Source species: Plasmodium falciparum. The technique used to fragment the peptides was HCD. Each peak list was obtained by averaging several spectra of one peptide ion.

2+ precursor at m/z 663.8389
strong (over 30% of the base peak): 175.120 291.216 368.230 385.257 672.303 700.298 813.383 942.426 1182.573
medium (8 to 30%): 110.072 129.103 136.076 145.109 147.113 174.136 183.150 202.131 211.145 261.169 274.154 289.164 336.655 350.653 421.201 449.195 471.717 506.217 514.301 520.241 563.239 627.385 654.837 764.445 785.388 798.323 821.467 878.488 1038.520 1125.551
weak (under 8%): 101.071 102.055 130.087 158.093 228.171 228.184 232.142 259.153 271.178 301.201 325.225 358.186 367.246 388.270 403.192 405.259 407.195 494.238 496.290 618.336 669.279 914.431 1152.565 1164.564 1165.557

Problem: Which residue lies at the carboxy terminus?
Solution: R, that is, arginine.

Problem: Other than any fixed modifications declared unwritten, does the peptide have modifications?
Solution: Modified: yes (an iTRAQ 4-plex tag on the N-terminus and carbamidomethylation on C3).

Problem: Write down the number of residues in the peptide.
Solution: Residue count: 11.

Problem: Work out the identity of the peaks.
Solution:
y(1)+	175.12
y(3)+	385.26
y(4)+	514.30
y(5)+	627.39
y(6)+	764.45
y(7)+	821.47
y(8)+	878.49
y(9)+	1038.52
y(10)+	1125.55
b(1)+	202.13
b(2)+	289.16
b(3)+	449.20
b(4)+	506.22
b(5)+	563.24
b(6)+	700.30
b(6)++	350.65
b(7)+	813.38
b(7)++	407.20
b(8)+	942.43
b(8)++	471.72
b(9)++	520.24
b(10)+	1152.57
y(1)-NH3+	158.09
y(2)-NH3+	271.18
y(3)-H2O+	367.25
y(3)-NH3+	368.23
y(4)-H2O+	496.29
a(1)+	174.14
a(2)+	261.17
a(3)+	421.20
a(6)+	672.30
a(7)+	785.39
a(8)+	914.43
precursor-H2O++	654.84
int(PL-CO)	183.15
int(PL)	211.15
imm(E)	102.06
imm(H)	110.07
cleaved tag	145.11

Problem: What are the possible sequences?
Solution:
  [iTRAQ4plex]-GSC[Carbamidomethyl]GGHLEPLR | 99%